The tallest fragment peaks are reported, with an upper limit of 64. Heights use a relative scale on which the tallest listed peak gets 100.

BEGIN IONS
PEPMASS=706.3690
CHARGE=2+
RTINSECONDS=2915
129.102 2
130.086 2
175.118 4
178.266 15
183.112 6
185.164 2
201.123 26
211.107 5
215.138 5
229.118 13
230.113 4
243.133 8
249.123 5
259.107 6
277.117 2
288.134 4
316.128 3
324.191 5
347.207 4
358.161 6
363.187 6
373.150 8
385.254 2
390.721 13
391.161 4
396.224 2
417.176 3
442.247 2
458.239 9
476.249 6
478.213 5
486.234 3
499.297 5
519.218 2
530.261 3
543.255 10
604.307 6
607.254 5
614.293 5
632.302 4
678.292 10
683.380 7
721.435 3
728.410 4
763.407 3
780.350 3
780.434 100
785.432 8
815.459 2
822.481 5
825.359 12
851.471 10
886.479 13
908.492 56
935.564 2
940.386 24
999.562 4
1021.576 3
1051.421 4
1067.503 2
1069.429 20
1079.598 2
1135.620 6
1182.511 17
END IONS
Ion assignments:
y1 +R: 175.118
y5: 499.297
y7 +PS: 683.380
y8 +P: 780.434
y8^2+: 390.721
y9 +A: 851.471
y10 +G: 908.492
y11 +I: 1021.576
y13 +GG: 1135.620
b2 +EF: 277.117
b4 +GG: 391.161
b7 +IGA: 632.302
b12: 1067.503
y8-17: 763.407
b2-18: 259.107
b3-18: 316.128
b4-18: 373.150
b5-18: 486.234
b6-18: 543.255
b7-18: 614.293
a2: 249.123
a7: 604.307
Sequence: EFGGIGAPPSPGVAR, probability 0.99
Chemical formula: C63H98N18O19
Precursor error: -1.5 ppm
Intensity explained: 48%
Bonds covered: 9 of 14
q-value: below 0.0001
Protein match: Synaptojanin-1 (SYNJ1, A0A096NBU6)
Order not fixed by the main ion series: E1-F2, P9-S10, P11-G12, V13-A14
Probably co-isolated: EVLEDFAEDSEK (2+), giving b2 229.118, y3 363.187, y4 478.213, y5 607.254, y6 678.292, y7 825.359, y8 940.386, y9 1069.429, y10 1182.511

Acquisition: Sample details: organism: Papio (baboon). The protease used was trypsin. Acquisition: HCD on Orbitrap Fusion Lumos.